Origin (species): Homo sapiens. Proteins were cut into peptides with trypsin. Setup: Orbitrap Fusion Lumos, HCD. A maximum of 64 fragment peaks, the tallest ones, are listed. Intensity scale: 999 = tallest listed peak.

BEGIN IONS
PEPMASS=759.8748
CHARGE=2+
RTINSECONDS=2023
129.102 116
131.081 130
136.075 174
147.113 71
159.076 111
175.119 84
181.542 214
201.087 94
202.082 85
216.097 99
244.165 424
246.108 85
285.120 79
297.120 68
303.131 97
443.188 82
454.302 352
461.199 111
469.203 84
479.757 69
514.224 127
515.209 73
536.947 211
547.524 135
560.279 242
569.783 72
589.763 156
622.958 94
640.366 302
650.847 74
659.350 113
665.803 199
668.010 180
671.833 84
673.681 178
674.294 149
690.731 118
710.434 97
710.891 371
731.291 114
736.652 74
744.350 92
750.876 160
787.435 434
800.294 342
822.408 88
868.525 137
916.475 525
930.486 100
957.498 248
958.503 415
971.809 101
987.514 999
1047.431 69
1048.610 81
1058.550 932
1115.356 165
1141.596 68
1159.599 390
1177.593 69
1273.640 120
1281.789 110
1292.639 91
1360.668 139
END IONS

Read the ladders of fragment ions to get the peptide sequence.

For the precursor at m/z 759.8748 in charge state 2+, the neutral mass is 1517.735 Da.

The y ions, taken from the C-terminus, build up from water plus a proton (19.018):
y1 147.113: +128.095 = K
y2 244.165: +97.052 = P
y4 454.302: +210.137 = a gap consistent with L/I + P
y 640.366: +186.064 = a gap consistent with W, or A + D, or E + G
y 787.435: +147.069 = F
y 916.475: +129.040 = E
y 987.514: +71.039 = A
y 1058.550: +71.036 = A
y 1159.599: +101.049 = T
y 1273.640: +114.041 = N
y 1360.668: +87.028 = S
Gap between the last y ion and the whole peptide (MH+): 158.07 = a gap consistent with A + S, or G + T

For the b series, read from the N-terminus and start from a proton (1.007):
b2 159.076: +158.069 = a gap consistent with A + S, or G + T
b3 246.108: +87.032 = S
b5 461.199: +215.091 = a gap consistent with N + T, or Q + S

Putting the steps together: {158.069}SNTAAEF{186.064}{210.137}PK. This is not a full sequence.

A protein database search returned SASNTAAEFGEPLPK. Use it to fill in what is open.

158.069 = SA (calculated 158.069)
186.064 = GE (calculated 186.064)
210.137 = PL (calculated 210.137)
Its calculated mass is 1517.736 Da, and the precursor gives 1517.735.

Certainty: 99%
Peak identities: y9 at 987.514, y10 at 1058.550, y8 at 916.475, y7 at 787.435, y2 at 244.165, y11 at 1159.599, y4 at 454.302, y6 at 640.366, p-H2O++ at 750.876, y13 at 1360.668, a2 at 131.081, b6-H2O at 514.224, y12 at 1273.640, y1-H2O at 129.102, b5 at 461.199, b2 at 159.076, int NT at 216.097, int SNT at 303.131, int AE at 201.087, b3 at 246.108, int SN at 202.082, y13-H2O++ at 671.833, b5-H2O at 443.188, int SNT-H2O at 285.120, b6-NH3 at 515.209, y1 at 147.113, b11-H2O at 1047.431, y11-H2O at 1141.596